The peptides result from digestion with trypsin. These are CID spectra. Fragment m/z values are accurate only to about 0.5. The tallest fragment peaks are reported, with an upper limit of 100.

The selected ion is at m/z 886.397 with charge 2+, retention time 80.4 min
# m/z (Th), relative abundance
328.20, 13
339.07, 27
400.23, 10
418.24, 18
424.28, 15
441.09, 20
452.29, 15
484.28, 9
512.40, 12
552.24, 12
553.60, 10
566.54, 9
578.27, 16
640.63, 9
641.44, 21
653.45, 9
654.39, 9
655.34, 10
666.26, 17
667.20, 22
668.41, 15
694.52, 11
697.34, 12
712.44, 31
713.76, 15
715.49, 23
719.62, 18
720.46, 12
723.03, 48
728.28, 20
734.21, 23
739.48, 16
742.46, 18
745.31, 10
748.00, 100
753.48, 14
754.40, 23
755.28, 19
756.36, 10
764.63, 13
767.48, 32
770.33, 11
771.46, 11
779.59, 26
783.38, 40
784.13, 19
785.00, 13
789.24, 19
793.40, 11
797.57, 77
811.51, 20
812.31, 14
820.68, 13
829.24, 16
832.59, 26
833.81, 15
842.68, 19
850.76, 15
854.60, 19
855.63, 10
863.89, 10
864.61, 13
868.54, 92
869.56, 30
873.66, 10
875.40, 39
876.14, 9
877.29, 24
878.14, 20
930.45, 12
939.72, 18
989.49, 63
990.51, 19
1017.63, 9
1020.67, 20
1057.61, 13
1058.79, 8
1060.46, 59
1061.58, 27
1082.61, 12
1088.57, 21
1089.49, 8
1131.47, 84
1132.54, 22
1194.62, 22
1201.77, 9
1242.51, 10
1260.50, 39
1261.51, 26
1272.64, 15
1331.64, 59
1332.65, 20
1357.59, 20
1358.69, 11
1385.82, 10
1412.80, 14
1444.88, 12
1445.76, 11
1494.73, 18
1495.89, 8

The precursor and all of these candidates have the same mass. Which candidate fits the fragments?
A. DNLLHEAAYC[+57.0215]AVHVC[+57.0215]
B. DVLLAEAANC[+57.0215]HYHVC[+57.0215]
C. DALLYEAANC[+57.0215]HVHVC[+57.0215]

B fits best. Matched fragment ions of the b and y series: 10 for A, 26 for B and 7 for C.

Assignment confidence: firm, 99%
Peak annotations: {"b3": 328.20, "a5": 484.28, "b5": 512.40, "y4": 578.27, "b6": 641.44, "b7-H2O": 694.52, "y5-H2O": 697.34, "b7": 712.44, "y5": 715.49, "y12(2+)": 723.03, "b13(2+)": 748.00, "y13(2+)": 779.59, "b8": 783.38, "b14(2+)": 797.57, "y6": 875.40, "y7": 989.49, "y7 isotope": 990.51, "b10": 1057.61, "b10 isotope": 1058.79, "y8": 1060.46, "y8 isotope": 1061.58, "y9": 1131.47, "y9 isotope": 1132.54, "b11": 1194.62, "y10-H2O": 1242.51, "y10": 1260.50, "y10 isotope": 1261.51, "y11": 1331.64, "y11 isotope": 1332.65, "b12": 1357.59, "b12 isotope": 1358.69, "b13": 1494.73, "b13 isotope": 1495.89}